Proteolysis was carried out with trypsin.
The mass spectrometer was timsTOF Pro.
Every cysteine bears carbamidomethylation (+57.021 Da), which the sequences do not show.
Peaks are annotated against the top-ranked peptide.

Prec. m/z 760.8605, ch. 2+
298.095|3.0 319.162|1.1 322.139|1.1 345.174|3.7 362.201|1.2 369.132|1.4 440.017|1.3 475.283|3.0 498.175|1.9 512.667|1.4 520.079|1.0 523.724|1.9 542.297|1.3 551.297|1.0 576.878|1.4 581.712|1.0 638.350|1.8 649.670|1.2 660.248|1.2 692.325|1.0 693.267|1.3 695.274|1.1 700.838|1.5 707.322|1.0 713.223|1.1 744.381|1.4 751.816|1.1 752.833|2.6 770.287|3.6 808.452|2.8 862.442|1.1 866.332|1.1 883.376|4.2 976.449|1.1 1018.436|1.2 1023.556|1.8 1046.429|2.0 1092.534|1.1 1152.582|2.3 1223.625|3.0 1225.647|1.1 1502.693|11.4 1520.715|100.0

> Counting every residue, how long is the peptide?
Residue count: 13.

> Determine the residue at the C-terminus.
That is lysine (K).

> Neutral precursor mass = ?
The value is 1519.706 Da, the product of (m/z − 1.00728) and 2.

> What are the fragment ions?
b_2 (298.10) | y_3-NH3 (345.17) | y_3 (362.20) | b_3 (369.13) | y_4 (475.28) | b_4 (498.18) | b_9++ (523.72) | y_5 (638.35) | y_12++ (692.33) | b_7 (770.29) | y_7 (808.45) | b_8-NH3 (866.33) | b_8 (883.38) | a_9 (1018.44) | y_9 (1023.56) | b_9 (1046.43) | y_10 (1152.58) | y_11 (1223.63) | precursor (1520.72)

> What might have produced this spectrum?
HCAESQGLYIQSK
Reliability: almost certain, 99%

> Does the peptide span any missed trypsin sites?
No site was missed.

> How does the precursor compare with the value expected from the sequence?
The deviation from the calculated m/z of 760.8617 is -1.6 ppm.

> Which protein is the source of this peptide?
Tumor necrosis factor receptor superfamily member 5-like isoform X1 (LOC113080918, A0A6P6NI36, Carassius auratus), residues 84 to 96 (shared; other genes: 6).